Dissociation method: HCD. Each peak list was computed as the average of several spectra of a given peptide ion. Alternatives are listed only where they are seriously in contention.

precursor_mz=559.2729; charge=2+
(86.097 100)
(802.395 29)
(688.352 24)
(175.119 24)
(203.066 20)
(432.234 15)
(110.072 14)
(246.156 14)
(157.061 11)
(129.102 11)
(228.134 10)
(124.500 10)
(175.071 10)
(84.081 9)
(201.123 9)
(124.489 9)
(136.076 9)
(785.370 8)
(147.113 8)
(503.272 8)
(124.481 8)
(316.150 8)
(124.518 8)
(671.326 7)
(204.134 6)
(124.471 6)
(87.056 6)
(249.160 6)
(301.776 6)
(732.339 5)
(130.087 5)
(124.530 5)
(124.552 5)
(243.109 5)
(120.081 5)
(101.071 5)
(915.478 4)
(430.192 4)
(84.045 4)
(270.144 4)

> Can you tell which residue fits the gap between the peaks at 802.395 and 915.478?
The spacing of 113.083 matches leucine or isoleucine (L/I), whose residue mass is 113.084.

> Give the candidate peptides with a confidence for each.
SDLNQGAWAR (confident, 99%)

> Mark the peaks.
84.045 imm(Q-NH3), 86.097 imm(L/I), 87.056 imm(N), 101.071 imm(Q), 175.071 a(2), 175.119 y(1), 203.066 b(2), 228.134 int. LN, 243.109 int. NQ, 246.156 y(2), 316.150 b(3), 430.192 b(4), 432.234 y(3), 503.272 y(4), 671.326 y(6)-NH3, 688.352 y(6), 785.370 y(7)-NH3, 802.395 y(7), 915.478 y(8)